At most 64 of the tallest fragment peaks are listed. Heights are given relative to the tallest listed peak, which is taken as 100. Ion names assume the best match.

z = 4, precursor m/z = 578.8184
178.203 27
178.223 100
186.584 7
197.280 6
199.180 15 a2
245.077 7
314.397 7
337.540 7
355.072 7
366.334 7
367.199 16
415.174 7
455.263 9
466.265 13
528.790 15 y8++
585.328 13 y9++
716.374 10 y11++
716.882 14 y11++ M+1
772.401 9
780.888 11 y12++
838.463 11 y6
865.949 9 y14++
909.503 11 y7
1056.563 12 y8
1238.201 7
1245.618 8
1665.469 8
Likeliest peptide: LLGGQIGLEDFIFAHVK(+114.04)GQR, fairly high, 90%
Molecular formula: C105H166N30O29; Calculated monoisotopic mass: 2311.2437 Da; Share of listed intensity explained: 33%; Bond coverage: 7 of 19; Protein match: PDZ domain-containing protein GIPC1 (GIPC1, O14908); Location: 112-131; Protein's organism: Homo sapiens; Residues whose order the peaks leave open: L1-I6, G7-L8, D10-F11, H15-R20

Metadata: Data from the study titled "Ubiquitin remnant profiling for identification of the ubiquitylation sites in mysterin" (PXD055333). Origin (species): Homo sapiens. Conditions of this sample: strain: HEK293T; material: cells; genotype: mysterin wild type overexpression; extract: K-ε-GG ubiquitin remnant peptide enrichment. Cleaved with trypsin. Spectra were acquired by HCD fragmentation; the instrument was Orbitrap Fusion Lumos.